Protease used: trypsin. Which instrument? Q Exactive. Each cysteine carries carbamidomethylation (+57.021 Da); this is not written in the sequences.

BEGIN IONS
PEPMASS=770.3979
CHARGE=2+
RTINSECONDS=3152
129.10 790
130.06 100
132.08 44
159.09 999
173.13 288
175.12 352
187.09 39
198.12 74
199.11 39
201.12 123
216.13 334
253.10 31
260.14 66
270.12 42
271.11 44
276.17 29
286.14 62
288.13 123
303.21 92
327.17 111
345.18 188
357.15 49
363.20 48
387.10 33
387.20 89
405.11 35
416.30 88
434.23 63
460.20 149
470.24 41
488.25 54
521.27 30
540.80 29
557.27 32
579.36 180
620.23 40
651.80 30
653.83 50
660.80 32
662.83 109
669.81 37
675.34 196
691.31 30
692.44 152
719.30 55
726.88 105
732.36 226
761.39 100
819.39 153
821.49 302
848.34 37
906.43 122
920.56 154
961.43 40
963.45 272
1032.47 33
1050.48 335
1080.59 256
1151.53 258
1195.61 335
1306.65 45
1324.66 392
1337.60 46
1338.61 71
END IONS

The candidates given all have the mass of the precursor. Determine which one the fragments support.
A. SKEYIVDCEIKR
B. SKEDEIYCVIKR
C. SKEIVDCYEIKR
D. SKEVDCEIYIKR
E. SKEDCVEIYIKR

Chosen: E (SKEDCVEIYIKR). Match counts for b and y ions: 9 for A, 12 for B, 9 for C, 15 for D and 20 for E.

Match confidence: 99%
Assignments: 175.12 [y1]; 198.12 [b2-H2O]; 199.11 [b2-NH3]; 216.13 [b2]; 303.21 [y2]; 327.17 [b3-H2O]; 345.18 [b3]; 387.10 [internal-EDC-H2O]; 405.11 [internal-EDC]; 416.30 [y3]; 460.20 [b4]; 540.80 [y8++]; 579.36 [y4]; 620.23 [b5]; 653.83 [y10-H2O++]; 662.83 [y10++]; 691.31 [a6]; 692.44 [y5]; 719.30 [b6]; 726.88 [y11++]; 761.39 [parent-H2O++]; 821.49 [y6]; 848.34 [b7]; 920.56 [y7]; 961.43 [b8]; 1080.59 [y8]; 1195.61 [y9]; 1306.65 [y10-H2O]; 1324.66 [y10]